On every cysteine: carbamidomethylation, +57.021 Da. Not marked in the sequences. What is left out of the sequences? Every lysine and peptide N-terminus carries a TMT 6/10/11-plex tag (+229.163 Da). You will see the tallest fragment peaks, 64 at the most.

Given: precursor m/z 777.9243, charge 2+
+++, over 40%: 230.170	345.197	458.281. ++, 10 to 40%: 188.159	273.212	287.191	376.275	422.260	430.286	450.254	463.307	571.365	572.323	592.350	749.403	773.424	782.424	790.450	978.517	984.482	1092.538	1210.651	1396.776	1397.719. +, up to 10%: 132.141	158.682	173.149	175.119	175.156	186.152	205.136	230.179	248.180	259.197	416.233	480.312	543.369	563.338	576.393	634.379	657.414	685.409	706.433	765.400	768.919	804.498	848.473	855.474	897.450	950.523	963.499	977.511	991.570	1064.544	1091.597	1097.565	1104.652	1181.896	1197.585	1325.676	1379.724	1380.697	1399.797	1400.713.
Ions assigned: 376.275 [y(1)], 463.307 [y(2)], 592.350 [y(3)], 782.424 [y(4)], 897.450 [y(5)], 984.482 [y(6)], 1097.565 [y(7)], 1210.651 [y(8)], 345.197 [b(1)], 458.281 [b(2)], 571.365 [b(3)], 773.424 [b(5)], 963.499 [b(6)], 1092.538 [b(7)], 765.400 [y(4)-NH3], 430.286 [a(2)], 543.369 [a(3)], 1064.544 [a(7)], 768.919 [precursor-H2O 2+], 230.170 [tag ion]
Possible identities:
* DLISDW(+3.99)ESK [90%]
Mods: oxidation to kynurenine on W6; Formula: C63[13C]8H113N13[15N]2O23; Monoisotopic mass: 1553.8343 Da; Matched intensity: 60%; Bond coverage: 8 of 8; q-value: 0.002; From protein: Microtubule-actin cross-linking factor 1, isoforms 1/2/3/4 (Macf1, Q9QXZ0); Location: 4333-4341; Species: Mus musculus

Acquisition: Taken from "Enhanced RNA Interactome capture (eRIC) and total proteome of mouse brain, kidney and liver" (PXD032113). Taxon: Mus musculus. Ex vivo enhanced RNA interactome capture (eRIC) was used to define the RNA-bound proteomes of mouse brain, kidney and liver, comparing UV-crosslinked organ cryosections with non-crosslinked controls and with the total proteome input. Recorded for this sample: strain: C57BL/6J; genotype: wild type. Digestion: trypsin. MS/MS acquired on Orbitrap Fusion Lumos.